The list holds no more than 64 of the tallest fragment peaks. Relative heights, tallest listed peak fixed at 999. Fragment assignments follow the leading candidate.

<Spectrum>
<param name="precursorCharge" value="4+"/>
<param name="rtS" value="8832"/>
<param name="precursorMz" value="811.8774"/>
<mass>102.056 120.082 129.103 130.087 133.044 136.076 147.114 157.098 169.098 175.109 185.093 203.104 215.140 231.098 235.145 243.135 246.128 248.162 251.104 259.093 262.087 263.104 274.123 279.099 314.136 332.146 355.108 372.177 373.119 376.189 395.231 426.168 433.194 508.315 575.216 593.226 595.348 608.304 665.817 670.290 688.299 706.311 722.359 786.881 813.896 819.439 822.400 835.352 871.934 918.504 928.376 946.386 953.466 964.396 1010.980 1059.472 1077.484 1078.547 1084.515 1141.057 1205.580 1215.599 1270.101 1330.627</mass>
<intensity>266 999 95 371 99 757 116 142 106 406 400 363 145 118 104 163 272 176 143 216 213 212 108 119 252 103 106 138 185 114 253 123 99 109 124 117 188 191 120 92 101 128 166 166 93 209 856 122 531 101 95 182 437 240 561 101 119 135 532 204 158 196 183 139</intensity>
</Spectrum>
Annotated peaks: 147.114 = y1 +K; 248.162 = y2 +T; 395.231 = y3 +F; 508.315 = y4 +L; 595.348 = y5 +S; 819.439 = y7 +SH; 918.504 = y8 +V; 1078.547 = y9 +C[+57.0215]; 1215.599 = y10 +H; 608.304 = y10 2+; 1330.627 = y11 +D; 665.817 = y11 2+; 722.359 = y12 2+ +L; 786.881 = y13 2+ +E; 822.400 = y14 2+ +A; 871.934 = y15 2+ +V; 953.466 = y16 2+ +Y; 1010.980 = y17 2+ +D; 1084.515 = y18 2+ +F; 1141.057 = y19 2+ +L; 1205.580 = y20 2+ +E; 1270.101 = y21 2+ +E; 203.104 = b2 +TT; 332.146 = b3 +E; 433.194 = b4 +T; 593.226 = b5 +C[+57.0215]; 706.311 = b6 +I; 835.352 = b7 +E; 964.396 = b8 +E; 1077.484 = b9 +L; 129.103 = y1-H2O; 130.087 = y1-NH3; 185.093 = b2-H2O; 314.136 = b3-H2O; 575.216 = b5-H2O; 688.299 = b6-H2O; 946.386 = b8-H2O; 1059.472 = b9-H2O; 175.109 = a2; 215.140 = internal-IE-CO; 231.098 = internal-TE; 243.135 = internal-IE; 246.128 = internal-C[+57.0215]I-CO; 251.104 = internal-DY-CO; 259.093 = internal-EE; 262.087 = internal-TC[+57.0215]; 263.104 = internal-FD; 274.123 = internal-C[+57.0215]I; 279.099 = internal-DY; 372.177 = internal-IEE; 376.189 = internal-LFD; 426.168 = internal-FDY; 102.056 = E immonium; 120.082 = F immonium; 133.044 = C(cam) immonium; 136.076 = Y immonium
Peptide candidates: {"TTETC[+57.0215]IEELFDYVAELDHC[+57.0215]VSHSLFTK": 0.99}
Chemical formula: C142H214N34O49S2
Error: +2.0 ppm
Cleavages seen: 24 of 26
Observed mass: 3243.480 Da
Order not fixed by the main ion series: S21-H22

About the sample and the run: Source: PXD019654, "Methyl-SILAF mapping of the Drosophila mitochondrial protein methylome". Species of origin: Drosophila melanogaster. enzyme=trypsin. Ion dissociation was performed by HCD.